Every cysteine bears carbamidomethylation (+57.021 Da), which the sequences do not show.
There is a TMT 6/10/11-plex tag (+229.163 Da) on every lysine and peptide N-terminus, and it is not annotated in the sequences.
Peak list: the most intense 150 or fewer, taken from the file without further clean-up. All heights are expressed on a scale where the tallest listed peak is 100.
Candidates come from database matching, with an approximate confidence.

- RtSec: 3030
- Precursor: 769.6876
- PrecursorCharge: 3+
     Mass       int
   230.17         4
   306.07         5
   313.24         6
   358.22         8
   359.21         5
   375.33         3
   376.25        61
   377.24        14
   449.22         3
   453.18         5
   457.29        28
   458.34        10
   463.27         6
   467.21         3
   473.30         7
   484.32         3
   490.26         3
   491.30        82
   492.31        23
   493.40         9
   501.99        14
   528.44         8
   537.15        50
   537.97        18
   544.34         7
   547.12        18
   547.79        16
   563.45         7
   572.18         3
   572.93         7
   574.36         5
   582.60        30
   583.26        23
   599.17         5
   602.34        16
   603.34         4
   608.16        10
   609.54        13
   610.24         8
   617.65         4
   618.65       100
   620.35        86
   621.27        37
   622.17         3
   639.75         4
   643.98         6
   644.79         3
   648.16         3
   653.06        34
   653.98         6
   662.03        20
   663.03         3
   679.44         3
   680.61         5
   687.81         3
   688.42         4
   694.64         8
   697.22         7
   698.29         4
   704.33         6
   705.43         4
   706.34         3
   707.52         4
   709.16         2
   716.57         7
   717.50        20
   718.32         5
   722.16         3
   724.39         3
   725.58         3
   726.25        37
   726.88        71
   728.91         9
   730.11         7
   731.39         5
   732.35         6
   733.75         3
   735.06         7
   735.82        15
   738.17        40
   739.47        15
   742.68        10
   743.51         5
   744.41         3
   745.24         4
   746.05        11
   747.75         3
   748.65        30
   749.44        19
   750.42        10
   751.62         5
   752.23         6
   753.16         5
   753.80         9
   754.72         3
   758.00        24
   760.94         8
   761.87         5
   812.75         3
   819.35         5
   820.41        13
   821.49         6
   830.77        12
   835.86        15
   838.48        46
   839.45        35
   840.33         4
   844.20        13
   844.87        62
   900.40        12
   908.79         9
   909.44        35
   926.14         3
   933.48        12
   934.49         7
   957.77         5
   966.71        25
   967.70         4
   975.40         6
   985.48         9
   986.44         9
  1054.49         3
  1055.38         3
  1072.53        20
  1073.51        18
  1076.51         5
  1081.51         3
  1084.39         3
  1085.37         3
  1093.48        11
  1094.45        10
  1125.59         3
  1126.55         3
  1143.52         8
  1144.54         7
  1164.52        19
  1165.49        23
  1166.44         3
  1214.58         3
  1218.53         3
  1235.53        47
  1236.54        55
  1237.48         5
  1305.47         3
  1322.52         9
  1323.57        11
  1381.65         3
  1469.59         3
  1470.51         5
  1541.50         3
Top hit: QVSCDNCAASM[+15.9949]AFEDK [99%]
Molecular formula: C88[13C]8H153N23[15N]2O34S3
Share of listed intensity explained: 44%
Cleavages seen: 14 of 15
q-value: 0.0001
Precursor neutral mass: 2306.041 Da
Residues the ladder does not order: A12-F13
Fragment assignments: 618.65 (b9^2); 620.35 (y3); 491.30 (y2); 376.25 (y1); 1235.53 (b9); 838.48 (y5); 621.27 (y3 iso1); 726.25 (b11-H2O^2); 653.06 (b10-H2O^2); 582.60 (b8^2); 457.29 (b2); 966.71 (b15^2 or y15-H2O^2); 492.31 (y2 iso1); 662.03 (b10^2); 1072.53 (y7); 1164.52 (b8); 602.34 (y3-H2O); 377.24 (y1 iso1); 820.41 (y5-H2O); 933.48 (b6); 1093.48 (b7); 458.34 (b2 iso1); 608.16 (y9^2); 1322.52 (b10); 985.48 (y6); 908.79 (b14^2); 1143.52 (y8); 934.49 (b6 iso1); 544.34 (b3); 1144.54 (y8 iso1); 473.30 (y2-H2O); 975.40 (y15^2); 704.33 (b4); 819.35 (b5); 1054.49 (y7-H2O); 687.81 (y10^2); 1469.59 (b11); 1214.58 (y9)

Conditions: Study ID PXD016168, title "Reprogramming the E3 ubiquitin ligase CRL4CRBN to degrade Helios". The sample was sourced from Homo sapiens. Sample details: run type: fraction series; strain: Jurkat; material: cells; health: T-cell acute lymphoblastic leukemia cell line; time: 4 hours; tmt channels: vehicle (DMSO) x3, ALV1 1 µM, ALV2 1 µM; fraction: 3. Digest: trypsin. How were the spectra acquired? On Orbitrap Fusion Lumos, using CID. Fragment masses are of low resolution, good to about 0.5 m/z.